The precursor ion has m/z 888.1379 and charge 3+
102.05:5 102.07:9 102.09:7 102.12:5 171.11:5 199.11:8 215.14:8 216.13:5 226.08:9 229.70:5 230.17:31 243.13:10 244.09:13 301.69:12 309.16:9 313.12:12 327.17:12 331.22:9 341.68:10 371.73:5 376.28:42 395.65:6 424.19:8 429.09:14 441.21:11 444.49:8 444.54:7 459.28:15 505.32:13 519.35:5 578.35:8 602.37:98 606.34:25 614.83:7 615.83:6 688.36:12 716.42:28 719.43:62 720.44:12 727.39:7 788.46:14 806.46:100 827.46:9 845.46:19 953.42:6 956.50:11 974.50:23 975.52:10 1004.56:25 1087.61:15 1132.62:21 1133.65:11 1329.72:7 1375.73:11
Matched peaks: 376.28 is y1+, 505.32 is y2+, 602.37 is y3+, 301.69 is y3++, 716.42 is y4+, 845.46 is y5+, 974.50 is y6+, 331.22 is b1+, 459.28 is b2+, 606.34 is b3+, 719.43 is b4+, 806.46 is b5+, 1004.56 is b7+, 1132.62 is b8+, 956.50 is y6-H2O+, 788.46 is b5-H2O+, 578.35 is a3+, 171.11 is int. PT-CO, 199.11 is int. PT, 215.14 is int. LE-CO, 226.08 is int. NE-H2O, 243.13 is int. LE, 244.09 is int. NE, 309.16 is int. PTQ-H2O, 327.17 is int. PTQ, 441.21 is int. PTQN, 230.17 is cleaved tag
Top candidate: [TMT6plex]-TQFLSPTQNESLLEENPEK[TMT6plex]
Conf.: firm
Runners-up: none
Mods: a TMT 6/10/11-plex tag on the N-terminus and a TMT 6/10/11-plex tag on K19
Formula: C111[13C]8H190N26[15N]2O40
Monoisotopic mass: 2661.3903 Da
Error: +0.6 ppm
Matched intensity: 74%
Neutral mass: 2661.392 Da
Residues whose order the peaks leave open: P6-T7, N9-L13

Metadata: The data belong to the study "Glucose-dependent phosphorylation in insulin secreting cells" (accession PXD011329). This sample is of Rattus norvegicus origin. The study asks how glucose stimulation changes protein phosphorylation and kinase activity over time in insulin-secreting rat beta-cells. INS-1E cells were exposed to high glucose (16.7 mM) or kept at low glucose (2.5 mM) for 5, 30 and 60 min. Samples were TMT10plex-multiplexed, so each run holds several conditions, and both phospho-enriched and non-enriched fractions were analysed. Sample conditions: strain: INS-1E; material: cell lysate; medium: Krebs-Ringer bicarbonate HEPES buffer; multiplexed conditions: high glucose 16.7 mM and low glucose 2.5 mM at 5, 30 and 60 min. Cleavage enzyme: trypsin. Tandem mass spectra were obtained on LTQ Orbitrap Elite.